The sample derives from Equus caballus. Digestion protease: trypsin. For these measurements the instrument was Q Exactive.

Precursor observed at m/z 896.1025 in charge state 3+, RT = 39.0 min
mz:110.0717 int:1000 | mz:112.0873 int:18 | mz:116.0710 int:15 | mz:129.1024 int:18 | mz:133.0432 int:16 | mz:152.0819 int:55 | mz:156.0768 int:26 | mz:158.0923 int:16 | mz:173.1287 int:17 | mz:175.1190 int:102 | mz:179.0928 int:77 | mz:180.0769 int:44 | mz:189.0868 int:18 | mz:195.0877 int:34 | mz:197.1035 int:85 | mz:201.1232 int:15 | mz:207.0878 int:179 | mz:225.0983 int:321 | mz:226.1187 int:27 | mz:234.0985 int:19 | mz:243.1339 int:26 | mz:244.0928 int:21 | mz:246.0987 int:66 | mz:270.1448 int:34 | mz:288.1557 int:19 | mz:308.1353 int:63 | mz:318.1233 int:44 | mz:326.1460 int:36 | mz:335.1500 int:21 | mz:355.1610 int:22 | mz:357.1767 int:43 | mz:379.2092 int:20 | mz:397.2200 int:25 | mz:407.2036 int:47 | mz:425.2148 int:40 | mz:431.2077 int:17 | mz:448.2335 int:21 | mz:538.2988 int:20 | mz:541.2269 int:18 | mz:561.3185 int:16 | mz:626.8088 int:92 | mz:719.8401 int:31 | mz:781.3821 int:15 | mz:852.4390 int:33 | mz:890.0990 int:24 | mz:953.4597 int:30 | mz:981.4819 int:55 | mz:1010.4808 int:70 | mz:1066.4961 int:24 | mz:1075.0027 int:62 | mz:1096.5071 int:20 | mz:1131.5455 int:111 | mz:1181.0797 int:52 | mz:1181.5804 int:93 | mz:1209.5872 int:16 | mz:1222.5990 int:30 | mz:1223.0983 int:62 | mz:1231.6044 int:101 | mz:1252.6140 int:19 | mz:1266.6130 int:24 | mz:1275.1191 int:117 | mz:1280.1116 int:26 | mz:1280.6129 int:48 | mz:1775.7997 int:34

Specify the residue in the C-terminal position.
The residue is arginine (R).

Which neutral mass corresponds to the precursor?
2685.286 Da, which is the difference m/z − 1.00728 multiplied by 3.

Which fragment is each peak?
immonium H (110.0717), immonium R-NH3 (112.0873), immonium C(cam) (133.0432), y1-NH3 (158.0923), TV-CO internal (173.1287), y1 (175.1190), ST internal (189.0868), a2 (197.1035), TV internal (201.1232), b2-H2O (207.0878), b2 (225.0983), PQ internal (226.1187), LE internal (243.1339), EN internal (244.0928), STV-H2O internal (270.1448), STV internal (288.1557), b3-H2O (308.1353), y2-NH3 (318.1233), b3 (326.1460), y2 (335.1500), PQE internal (355.1610), LEN internal (357.1767), a4 (397.2200), b4-H2O (407.2036), b4 (425.2148), y3-NH3 (431.2077), y3 (448.2335), b5 (538.2988), PQEAD internal (541.2269), y4 (561.3185), y9++ (626.8088), y11++ (719.8401), b7 (781.3821), y6 (852.4390), parent-H2O+++ (890.0990), y15++ (953.4597), y7 (981.4819), y16++ (1010.4808), y17-NH3++ (1066.4961), y17++ (1075.0027), y8 (1096.5071), y18++ (1131.5455), y19++ (1181.0797), y19++ iso1 (1181.5804), y20-H2O++ (1222.5990), y20-NH3++ (1223.0983), y20++ (1231.6044), y9 (1252.6140), y21-NH3++ (1266.6130), y21++ (1275.1191), y14-NH3 (1775.7997)

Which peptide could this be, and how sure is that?
HSTVLENLPQEADRDEYQLLC(+57.02)R
Reliability: 0.99